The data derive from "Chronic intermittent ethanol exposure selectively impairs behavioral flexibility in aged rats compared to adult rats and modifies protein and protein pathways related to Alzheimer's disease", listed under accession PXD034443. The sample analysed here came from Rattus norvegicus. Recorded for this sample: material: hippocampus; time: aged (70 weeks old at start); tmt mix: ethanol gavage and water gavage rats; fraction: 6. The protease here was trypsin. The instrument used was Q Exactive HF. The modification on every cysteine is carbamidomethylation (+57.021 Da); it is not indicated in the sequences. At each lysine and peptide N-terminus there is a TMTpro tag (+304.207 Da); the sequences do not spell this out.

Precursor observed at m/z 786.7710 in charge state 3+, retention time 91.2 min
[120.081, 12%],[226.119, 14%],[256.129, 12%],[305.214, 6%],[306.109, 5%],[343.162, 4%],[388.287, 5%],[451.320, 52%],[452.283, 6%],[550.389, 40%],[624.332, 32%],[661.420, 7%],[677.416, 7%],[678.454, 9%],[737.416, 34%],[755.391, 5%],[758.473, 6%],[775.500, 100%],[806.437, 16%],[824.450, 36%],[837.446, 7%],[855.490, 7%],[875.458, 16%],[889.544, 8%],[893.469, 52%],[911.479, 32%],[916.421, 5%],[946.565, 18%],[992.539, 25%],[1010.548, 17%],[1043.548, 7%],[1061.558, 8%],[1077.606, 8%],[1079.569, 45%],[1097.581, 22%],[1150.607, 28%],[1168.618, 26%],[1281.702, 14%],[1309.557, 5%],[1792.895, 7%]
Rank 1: FGDLSSVSAIMGNPQVK
Assignment confidence: near certain
PTMs: only the fixed ones
Formula: C92[13C]14H174N22[15N]4O31S
Calculated mass: 2357.2910 Da
Error: +0.1 ppm
Bonds covered: 15 of 16
Peak identities:
- 775.50: y4
- 451.32: y1
- 893.47: b6-H2O
- 1079.57: b8-H2O
- 550.39: y2
- 824.45: b5
- 737.42: b4
- 911.48: b6
- 624.33: b3
- 1150.61: b9-H2O
- 1168.62: b9
- 992.54: b7-H2O
- 1097.58: b8
- 946.57: y6
- 1010.55: b7
- 806.44: b5-H2O
- 226.12: int(PQ)
- 1281.70: b10
- 120.08: imm. F
- 678.45: y3
- 1077.61: y7
- 889.54: y5
- 661.42: y3-NH3
- 305.21: intact tag
- 758.47: y4-NH3
- 452.28: b1